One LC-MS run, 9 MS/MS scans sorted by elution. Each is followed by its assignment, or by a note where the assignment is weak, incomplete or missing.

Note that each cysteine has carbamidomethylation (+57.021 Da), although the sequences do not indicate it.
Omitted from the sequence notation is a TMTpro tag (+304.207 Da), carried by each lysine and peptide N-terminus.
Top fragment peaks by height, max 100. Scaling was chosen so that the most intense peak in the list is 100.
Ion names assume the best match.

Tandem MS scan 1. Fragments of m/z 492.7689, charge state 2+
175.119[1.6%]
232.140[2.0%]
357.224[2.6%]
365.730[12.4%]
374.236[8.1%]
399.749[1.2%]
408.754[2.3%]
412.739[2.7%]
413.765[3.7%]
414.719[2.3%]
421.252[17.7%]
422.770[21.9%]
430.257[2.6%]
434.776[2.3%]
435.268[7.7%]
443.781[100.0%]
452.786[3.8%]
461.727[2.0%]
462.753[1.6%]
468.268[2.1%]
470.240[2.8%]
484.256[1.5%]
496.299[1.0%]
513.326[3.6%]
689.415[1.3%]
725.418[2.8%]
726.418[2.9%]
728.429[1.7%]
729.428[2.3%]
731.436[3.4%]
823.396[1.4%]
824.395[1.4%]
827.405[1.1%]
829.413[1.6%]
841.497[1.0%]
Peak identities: no assignments
Peptide call: unidentified

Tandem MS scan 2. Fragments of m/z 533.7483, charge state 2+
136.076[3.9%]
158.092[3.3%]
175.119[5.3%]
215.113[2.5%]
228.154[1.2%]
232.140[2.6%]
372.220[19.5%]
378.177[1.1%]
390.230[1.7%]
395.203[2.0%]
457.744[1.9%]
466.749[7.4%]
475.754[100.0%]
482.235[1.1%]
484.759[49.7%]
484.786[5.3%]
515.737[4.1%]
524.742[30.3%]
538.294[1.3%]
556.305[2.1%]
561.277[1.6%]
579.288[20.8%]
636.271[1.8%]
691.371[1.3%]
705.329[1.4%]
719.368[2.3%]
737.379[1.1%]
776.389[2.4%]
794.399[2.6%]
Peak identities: no assignments
Peptide call: none found

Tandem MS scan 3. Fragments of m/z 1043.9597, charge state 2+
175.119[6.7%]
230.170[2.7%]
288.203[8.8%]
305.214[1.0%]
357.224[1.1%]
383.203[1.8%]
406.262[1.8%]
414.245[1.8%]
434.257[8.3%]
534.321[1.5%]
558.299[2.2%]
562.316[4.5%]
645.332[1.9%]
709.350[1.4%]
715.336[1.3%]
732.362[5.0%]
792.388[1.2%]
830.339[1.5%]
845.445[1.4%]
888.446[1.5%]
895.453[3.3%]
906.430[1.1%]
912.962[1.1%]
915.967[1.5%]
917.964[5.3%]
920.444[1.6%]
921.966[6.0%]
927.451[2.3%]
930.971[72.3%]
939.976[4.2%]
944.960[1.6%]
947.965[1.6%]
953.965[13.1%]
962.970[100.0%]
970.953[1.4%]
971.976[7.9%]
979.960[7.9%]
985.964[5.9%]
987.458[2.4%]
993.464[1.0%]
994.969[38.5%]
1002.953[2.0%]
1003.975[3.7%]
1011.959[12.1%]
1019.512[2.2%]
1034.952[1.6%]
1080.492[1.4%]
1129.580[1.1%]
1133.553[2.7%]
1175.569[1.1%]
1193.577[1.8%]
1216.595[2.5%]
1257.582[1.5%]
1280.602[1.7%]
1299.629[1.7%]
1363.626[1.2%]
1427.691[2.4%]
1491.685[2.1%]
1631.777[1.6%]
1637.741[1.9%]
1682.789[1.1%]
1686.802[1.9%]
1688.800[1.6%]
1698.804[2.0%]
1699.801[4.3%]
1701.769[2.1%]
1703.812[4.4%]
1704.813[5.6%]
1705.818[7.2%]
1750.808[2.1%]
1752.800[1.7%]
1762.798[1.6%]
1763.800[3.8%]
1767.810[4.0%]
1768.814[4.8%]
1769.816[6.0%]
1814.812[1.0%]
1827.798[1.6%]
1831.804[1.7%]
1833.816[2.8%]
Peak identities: 175.119 (y1+) | 288.203 (y2+) | 830.339 (y8+) | 434.257 (b1+) | 562.316 (b2+) | 709.350 (b3+) | 1257.582 (b8+) | 357.224 (y3-H3PO4+) | 414.245 (y4-H3PO4+) | 558.299 (y6-H3PO4+) | 645.332 (y7-H3PO4+) | 732.362 (y8-H3PO4+) | 845.445 (y9-H3PO4+) | 1019.512 (y11-H3PO4+) | 1133.553 (y12-H3PO4+) | 792.388 (b4-CH4SO+) | 906.430 (b5-CH4SO+) | 993.464 (b6-CH4SO+) | 1080.492 (b7-CH4SO+) | 1193.577 (b8-CH4SO+) | 1280.602 (b9-CH4SO+) | 1814.812 (b15-H3PO4+) | 406.262 (a1+) | 534.321 (a2+) | 994.969 (prec-H3PO4++) | 1011.959 (prec-CH4SO++) | 1034.952 (prec-H2O++) | 305.214 (tag ion)
Peptide call: EQM[Oxidation]M[Oxidation]NSSISSGSGS[Phospho]LR [95%]
Explained intensity: 26%; Bonds covered: 6 of 15; From protein: Disks large homolog 1 (DLG1, Q12959)

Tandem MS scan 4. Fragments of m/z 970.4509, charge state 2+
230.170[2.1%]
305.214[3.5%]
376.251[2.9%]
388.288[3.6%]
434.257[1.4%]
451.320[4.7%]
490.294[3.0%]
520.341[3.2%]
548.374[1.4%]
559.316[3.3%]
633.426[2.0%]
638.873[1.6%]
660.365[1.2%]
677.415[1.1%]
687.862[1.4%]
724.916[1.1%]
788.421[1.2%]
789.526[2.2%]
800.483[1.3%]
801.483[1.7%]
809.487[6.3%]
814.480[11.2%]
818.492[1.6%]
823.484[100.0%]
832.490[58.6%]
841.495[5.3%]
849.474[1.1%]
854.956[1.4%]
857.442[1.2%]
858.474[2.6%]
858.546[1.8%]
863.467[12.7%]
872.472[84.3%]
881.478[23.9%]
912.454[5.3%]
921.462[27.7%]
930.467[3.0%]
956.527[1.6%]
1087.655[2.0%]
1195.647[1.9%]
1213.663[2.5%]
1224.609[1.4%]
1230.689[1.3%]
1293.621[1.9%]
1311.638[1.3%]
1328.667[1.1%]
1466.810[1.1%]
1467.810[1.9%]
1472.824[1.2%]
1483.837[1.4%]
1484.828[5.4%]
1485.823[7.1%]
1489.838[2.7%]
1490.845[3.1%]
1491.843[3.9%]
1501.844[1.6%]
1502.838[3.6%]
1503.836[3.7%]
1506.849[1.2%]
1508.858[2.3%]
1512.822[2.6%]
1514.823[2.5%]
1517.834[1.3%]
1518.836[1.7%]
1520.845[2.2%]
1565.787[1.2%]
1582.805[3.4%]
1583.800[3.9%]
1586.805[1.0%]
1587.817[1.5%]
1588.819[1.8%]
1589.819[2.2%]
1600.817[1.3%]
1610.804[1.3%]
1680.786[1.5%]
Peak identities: no assignments
Peptide call: not identified

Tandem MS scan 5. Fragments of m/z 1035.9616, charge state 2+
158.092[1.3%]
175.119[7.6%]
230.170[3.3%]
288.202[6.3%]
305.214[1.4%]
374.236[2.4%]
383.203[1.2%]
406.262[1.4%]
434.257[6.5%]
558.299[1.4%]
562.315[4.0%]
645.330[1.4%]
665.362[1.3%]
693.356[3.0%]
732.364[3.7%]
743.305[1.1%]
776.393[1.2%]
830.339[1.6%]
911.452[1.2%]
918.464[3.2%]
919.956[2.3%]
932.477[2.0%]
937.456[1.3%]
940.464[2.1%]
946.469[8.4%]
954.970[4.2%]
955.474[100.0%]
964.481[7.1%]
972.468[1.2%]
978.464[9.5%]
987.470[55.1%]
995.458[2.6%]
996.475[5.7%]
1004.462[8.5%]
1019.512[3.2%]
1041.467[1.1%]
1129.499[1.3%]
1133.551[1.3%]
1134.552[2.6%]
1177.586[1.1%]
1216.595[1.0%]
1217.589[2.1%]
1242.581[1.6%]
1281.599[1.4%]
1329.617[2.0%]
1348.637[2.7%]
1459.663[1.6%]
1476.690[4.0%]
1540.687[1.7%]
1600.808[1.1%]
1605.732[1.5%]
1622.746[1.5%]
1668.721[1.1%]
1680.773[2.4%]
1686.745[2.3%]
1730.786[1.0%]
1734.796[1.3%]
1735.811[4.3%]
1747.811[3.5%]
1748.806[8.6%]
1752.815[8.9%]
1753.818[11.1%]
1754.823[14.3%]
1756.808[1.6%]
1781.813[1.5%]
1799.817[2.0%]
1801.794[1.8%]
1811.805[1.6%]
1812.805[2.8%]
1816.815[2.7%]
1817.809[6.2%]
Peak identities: 175.119 (y1+) | 288.202 (y2+) | 743.305 (y7+) | 830.339 (y8+) | 434.257 (b1+) | 562.315 (b2+) | 693.356 (b3+) | 1041.467 (b6+) | 158.092 (y1-NH3+) | 558.299 (y6-H3PO4+) | 645.330 (y7-H3PO4+) | 732.364 (y8-H3PO4+) | 932.477 (y10-H3PO4+) | 1019.512 (y11-H3PO4+) | 1133.551 (y12-H3PO4+) | 776.393 (b4-CH4SO+) | 1177.586 (b8-CH4SO+) | 406.262 (a1+) | 665.362 (a3+) | 305.214 (tag ion)
Peptide call: EQMM[Oxidation]NSSISSGSGS[Phospho]LR [40%]; EQMM[Oxidation]NSSISSGS[Phospho]GSLR [40%]; EQMM[Oxidation]NSSISS[Phospho]GSGSLR [5%]
From protein: Disks large homolog 1 (DLG1, Q12959)

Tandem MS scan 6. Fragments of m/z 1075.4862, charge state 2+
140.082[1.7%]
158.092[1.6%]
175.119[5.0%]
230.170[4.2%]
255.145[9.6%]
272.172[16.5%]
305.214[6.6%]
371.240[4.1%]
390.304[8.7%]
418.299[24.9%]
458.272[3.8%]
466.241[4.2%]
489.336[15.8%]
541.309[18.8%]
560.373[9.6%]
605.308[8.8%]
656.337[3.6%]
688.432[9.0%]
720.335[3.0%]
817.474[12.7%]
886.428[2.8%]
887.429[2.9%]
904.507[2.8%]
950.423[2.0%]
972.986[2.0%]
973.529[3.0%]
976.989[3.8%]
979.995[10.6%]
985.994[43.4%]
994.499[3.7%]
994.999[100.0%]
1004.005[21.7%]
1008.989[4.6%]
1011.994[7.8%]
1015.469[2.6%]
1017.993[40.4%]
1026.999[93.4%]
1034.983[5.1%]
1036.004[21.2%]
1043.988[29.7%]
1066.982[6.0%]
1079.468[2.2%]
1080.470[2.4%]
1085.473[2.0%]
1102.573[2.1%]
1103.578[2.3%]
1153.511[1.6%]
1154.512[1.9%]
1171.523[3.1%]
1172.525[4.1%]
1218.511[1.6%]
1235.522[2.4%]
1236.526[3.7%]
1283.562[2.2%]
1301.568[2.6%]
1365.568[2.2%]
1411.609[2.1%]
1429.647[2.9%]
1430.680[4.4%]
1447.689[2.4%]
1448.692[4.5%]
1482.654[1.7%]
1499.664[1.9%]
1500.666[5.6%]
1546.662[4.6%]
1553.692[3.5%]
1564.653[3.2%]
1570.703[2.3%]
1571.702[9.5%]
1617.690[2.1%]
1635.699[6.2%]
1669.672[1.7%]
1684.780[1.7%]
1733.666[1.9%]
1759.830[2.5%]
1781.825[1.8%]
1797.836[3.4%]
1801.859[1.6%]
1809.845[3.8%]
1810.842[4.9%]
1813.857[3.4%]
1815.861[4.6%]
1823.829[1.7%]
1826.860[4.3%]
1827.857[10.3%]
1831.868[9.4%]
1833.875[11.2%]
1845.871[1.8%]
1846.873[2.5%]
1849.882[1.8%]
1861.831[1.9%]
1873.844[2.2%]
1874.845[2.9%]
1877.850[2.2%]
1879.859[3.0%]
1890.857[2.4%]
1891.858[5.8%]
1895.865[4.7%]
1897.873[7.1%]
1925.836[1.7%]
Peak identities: 175.119 (y1+) | 272.172 (y2+) | 371.240 (y3+) | 458.272 (y4+) | 605.308 (y5+) | 720.335 (y6+) | 950.423 (y8+) | 1079.468 (y9+) | 418.299 (b1+) | 489.336 (b2+) | 560.373 (b3+) | 688.432 (b4+) | 817.474 (b5+) | 904.507 (b6+) | 158.092 (y1-NH3+) | 255.145 (y2-NH3+) | 541.309 (y5-CH4SO+) | 656.337 (y6-CH4SO+) | 886.428 (y8-CH4SO+) | 1015.469 (y9-CH4SO+) | 1235.522 (y11-H3PO4+) | 973.529 (b7-H3PO4+) | 1102.573 (b8-H3PO4+) | 1447.689 (b11-H3PO4+) | 390.304 (a1+) | 1066.982 (prec-NH3++) | 305.214 (tag ion) | 887.429 (y8-CH4SO+ 13C) | 1080.470 (y9+ 13C) | 1103.578 (b8-H3PO4+ 13C)
Peptide call: LAAQESS[Phospho]ETEDM[Oxidation]SVPR [95%]
Explained intensity: 25%; Bonds covered: 14 of 15; From protein: WASH complex subunit 2A (WASHC2A, Q641Q2)

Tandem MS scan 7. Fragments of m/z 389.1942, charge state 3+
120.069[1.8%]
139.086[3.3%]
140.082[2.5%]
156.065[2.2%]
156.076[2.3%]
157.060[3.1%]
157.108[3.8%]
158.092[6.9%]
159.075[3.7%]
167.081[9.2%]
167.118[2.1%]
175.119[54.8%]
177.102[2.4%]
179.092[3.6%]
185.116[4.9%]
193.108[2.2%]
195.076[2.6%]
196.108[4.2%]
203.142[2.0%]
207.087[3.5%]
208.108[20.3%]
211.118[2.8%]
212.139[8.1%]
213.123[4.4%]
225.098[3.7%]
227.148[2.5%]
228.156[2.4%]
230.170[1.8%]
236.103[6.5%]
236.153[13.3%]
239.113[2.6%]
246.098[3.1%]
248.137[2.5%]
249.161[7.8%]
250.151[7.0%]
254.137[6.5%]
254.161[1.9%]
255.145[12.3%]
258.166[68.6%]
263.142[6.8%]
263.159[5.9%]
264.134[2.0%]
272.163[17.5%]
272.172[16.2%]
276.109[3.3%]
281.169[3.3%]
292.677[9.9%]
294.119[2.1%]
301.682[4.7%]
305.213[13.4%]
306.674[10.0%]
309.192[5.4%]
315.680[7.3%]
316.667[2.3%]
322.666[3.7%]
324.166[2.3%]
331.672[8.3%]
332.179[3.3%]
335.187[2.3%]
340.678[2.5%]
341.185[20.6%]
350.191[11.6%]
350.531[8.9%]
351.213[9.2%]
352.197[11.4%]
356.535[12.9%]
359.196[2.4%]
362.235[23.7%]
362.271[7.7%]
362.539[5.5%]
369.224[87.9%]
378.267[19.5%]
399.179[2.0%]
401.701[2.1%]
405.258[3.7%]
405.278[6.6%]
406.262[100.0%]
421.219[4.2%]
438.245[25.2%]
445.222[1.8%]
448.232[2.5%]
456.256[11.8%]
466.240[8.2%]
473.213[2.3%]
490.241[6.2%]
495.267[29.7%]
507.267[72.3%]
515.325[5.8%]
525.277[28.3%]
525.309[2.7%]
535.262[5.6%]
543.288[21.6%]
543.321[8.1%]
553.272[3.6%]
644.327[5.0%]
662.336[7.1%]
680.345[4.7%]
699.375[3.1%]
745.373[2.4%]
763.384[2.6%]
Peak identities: 175.119 (y1+) | 272.172 (y2+) | 369.224 (y3+) | 185.116 (y3++) | 456.256 (y4+) | 406.262 (b1+) | 543.321 (b2+) | 272.163 (b2++) | 399.179 (b4++) | 157.108 (y1-H2O+) | 158.092 (y1-NH3+) | 254.161 (y2-H2O+) | 255.145 (y2-NH3+) | 351.213 (y3-H2O+) | 352.197 (y3-NH3+) | 438.245 (y4-H2O+) | 525.277 (y5-H3PO4+) | 263.142 (y5-H3PO4++) | 662.336 (y6-H3PO4+) | 331.672 (y6-H3PO4++) | 525.309 (b2-H2O+) | 263.159 (b2-H2O++) | 306.674 (b3-H3PO4++) | 699.375 (b4-H3PO4+) | 350.191 (b4-H3PO4++) | 378.267 (a1+) | 515.325 (a2+) | 356.535 (prec-H3PO4+++) | 305.213 (tag ion)
Peptide call: THS[Phospho]SPPR [55%]; THSS[Phospho]PPR [40%]
From protein: Hepatic and glial cell adhesion molecule (HEPACAM, Q14CZ8)

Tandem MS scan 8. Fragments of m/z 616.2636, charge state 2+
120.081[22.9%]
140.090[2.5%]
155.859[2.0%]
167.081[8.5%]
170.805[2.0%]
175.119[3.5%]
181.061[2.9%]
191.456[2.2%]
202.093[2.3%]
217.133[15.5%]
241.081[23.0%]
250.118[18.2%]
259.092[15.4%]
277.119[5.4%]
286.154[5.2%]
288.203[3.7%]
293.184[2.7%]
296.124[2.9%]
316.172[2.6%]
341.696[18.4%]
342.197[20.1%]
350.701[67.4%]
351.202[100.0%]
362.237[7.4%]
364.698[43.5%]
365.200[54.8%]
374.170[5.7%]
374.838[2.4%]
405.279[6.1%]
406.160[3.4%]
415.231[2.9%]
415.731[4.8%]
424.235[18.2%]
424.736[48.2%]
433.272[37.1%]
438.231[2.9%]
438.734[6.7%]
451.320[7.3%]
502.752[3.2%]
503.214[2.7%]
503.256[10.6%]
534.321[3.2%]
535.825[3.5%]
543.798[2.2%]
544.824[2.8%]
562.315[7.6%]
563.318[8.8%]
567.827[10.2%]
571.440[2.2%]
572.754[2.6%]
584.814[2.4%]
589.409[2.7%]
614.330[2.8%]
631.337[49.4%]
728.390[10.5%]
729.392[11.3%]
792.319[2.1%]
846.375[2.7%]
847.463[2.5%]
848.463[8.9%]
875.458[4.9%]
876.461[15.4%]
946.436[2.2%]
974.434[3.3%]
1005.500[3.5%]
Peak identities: no assignments
Peptide call: unknown

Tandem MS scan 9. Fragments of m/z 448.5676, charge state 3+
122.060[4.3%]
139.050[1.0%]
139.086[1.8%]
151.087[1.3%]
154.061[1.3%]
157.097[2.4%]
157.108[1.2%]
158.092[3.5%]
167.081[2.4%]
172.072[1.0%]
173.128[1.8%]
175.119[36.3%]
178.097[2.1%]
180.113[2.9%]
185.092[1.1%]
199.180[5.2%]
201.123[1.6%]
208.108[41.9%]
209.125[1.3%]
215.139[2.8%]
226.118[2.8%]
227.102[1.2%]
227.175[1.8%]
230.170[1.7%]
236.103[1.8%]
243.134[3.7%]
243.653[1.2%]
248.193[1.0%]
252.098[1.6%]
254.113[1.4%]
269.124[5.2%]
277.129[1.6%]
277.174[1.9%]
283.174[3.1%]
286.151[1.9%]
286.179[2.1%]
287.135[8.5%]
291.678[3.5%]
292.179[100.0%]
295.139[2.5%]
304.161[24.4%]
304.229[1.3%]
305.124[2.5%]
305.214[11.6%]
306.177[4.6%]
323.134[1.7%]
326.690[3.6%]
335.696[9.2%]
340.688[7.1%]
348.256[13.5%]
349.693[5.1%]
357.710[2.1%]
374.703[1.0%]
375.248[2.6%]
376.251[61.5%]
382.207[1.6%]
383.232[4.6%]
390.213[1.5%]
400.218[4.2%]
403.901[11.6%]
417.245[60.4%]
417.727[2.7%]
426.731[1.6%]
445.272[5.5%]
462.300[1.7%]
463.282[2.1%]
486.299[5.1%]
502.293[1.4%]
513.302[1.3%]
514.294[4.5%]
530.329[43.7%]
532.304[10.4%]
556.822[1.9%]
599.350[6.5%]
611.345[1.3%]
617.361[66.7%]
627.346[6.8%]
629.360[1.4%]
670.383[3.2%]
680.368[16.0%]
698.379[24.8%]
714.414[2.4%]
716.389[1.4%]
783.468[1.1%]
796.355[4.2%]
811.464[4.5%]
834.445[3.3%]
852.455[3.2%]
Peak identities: 175.119 (y1+) | 304.161 (y2+) | 417.245 (y3+) | 209.125 (y3++) | 530.329 (y4+) | 617.361 (y5+) | 714.414 (y6+) | 357.710 (y6++) | 376.251 (b1+) | 463.282 (b2+) | 157.108 (y1-H2O+) | 158.092 (y1-NH3+) | 286.151 (y2-H2O+) | 287.135 (y2-NH3+) | 400.218 (y3-NH3+) | 513.302 (y4-NH3+) | 599.350 (y5-H2O+) | 445.272 (b2-H2O+) | 532.304 (b3-H3PO4+) | 629.360 (b4-H3PO4+) | 716.389 (b5-H3PO4+) | 796.355 (b5-H2O+) | 348.256 (a1+) | 157.097 (int PS-CO) | 167.081 (int PS-H2O) | 173.128 (int SL-CO) | 185.092 (int PS) | 199.180 (int LI-CO) | 201.123 (int SL) | 215.139 (int IE-CO) | 227.175 (int LI) | 243.134 (int IE) | 305.214 (tag ion)
Peptide call: ASS[Phospho]PSLIER [95%]
Explained intensity: 55%; Bonds covered: 8 of 8; From protein: Uncharacterized protein C1orf226 (C1orf226, A1L170)

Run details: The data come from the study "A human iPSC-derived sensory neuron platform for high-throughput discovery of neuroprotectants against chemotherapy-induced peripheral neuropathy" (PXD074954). The sample was obtained from Homo sapiens. Recorded for this sample: run type: fraction series; extract: Fe-NTA phosphopeptide enrichment; fraction: 9. Digest: trypsin. Data were collected with HCD fragmentation on Orbitrap Ascend.